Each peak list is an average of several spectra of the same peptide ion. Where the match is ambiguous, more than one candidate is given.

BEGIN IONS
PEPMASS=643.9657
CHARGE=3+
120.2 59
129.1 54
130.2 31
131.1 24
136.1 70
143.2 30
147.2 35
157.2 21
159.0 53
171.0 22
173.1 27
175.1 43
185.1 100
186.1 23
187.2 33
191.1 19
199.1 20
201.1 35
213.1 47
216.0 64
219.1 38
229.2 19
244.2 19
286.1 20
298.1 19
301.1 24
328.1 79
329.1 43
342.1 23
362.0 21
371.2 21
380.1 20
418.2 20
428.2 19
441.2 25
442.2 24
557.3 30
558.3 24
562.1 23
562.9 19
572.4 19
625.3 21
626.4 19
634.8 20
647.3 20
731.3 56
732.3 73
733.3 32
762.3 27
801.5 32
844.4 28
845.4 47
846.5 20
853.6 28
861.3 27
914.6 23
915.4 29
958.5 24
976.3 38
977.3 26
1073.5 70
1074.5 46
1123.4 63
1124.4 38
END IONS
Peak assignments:
ion	m/z
Imm-F	120.2
Imm-Y	136.1
y1-H2O	157.2
b2	159.0
y1	175.1
b3	216.0
y3	418.2
y9^2+	562.1
y14^3+	572.4
y5	647.3
y6	762.3
y13^2+	801.5
y7-NH3	844.4
y7	861.3
y8	976.3
y8 13C	977.3
y9	1123.4
y9 13C	1124.4
ID: TGGLYDTVFDVDNDKDR (prob. 99%)
Molecular formula: C82H124N22O32; Monoisotopic mass: 1928.8752 Da; Explained intensity: 31%; Order taken from the database: T1-G2, Y5-V8, N13-D14, K15-D16

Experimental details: Organism of origin: Zea mays. Fragmentation was done with HCD. Fragments were measured at unit resolution, so match them within 0.5 m/z.